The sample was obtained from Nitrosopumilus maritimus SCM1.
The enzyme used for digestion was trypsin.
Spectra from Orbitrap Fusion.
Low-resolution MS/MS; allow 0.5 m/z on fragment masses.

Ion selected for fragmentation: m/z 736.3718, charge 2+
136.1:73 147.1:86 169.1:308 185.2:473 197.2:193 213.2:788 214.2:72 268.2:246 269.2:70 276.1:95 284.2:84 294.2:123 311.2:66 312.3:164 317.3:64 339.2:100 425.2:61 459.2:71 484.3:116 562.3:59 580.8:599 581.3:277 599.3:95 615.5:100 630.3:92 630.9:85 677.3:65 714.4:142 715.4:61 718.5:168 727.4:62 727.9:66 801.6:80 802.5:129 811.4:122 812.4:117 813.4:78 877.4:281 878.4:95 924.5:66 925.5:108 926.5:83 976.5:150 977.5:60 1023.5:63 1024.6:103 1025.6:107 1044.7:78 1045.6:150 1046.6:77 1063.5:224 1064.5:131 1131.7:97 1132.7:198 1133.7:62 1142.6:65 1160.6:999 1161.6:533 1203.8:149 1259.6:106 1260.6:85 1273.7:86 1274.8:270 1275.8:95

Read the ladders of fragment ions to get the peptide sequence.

Given a precursor m/z of 736.3718 and a charge of 2+, the neutral mass equals 1470.729 Da.

Stepping through the y ions from the C-terminus, beginning from water plus a proton (19.018):
y1 147.1: +128.1 = K/Q
y? 484.3: +337.2 = an unread stretch
y? 599.3: +115.0 = D
y? 714.4: +115.1 = D
y? 877.4: +163.0 = Y
y? 976.5: +99.1 = V
y? 1063.5: +87.0 = S
y? 1160.6: +97.1 = P
y? 1259.6: +99.0 = V
Between the last y ion and the whole peptide (MH+): 212.1 = a gap (could be D + P, or L/I + V, in either order)

b series from the N-terminal end, starting value H+ (1.007):
b2 213.2: +212.2 = a gap (could be D + P, or L/I + V, in either order)
b3 312.3: +99.1 = V

Partial sequence: <212.2>VPSVYDD<337.2>(K/Q).

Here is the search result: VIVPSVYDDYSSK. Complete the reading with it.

The gap of 212.2 is VI, calculated 212.152.
The gap of 337.2 is YSS, calculated 337.127.
The whole peptide comes to 1470.724 Da, against 1470.729 measured.

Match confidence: very high, 99%
Matched peaks:
| m/z | ion |
|---|---|
| 136.1 | immonium Y |
| 147.1 | y1 |
| 185.2 | a2 |
| 213.2 | b2 |
| 284.2 | a3 |
| 294.2 | b3-H2O |
| 312.3 | b3 |
| 484.3 | y4 |
| 580.8 | y10 2+ |
| 599.3 | y5 |
| 630.3 | y11 2+ |
| 714.4 | y6 |
| 715.4 | y6 M+1 |
| 727.4 | prec-H2O 2+ |
| 877.4 | y7 |
| 878.4 | y7 M+1 |
| 976.5 | y8 |
| 977.5 | y8 M+1 |
| 1063.5 | y9 |
| 1064.5 | y9 M+1 |
| 1142.6 | y10-H2O |
| 1160.6 | y10 |
| 1161.6 | y10 M+1 |
| 1259.6 | y11 |
| 1260.6 | y11 M+1 |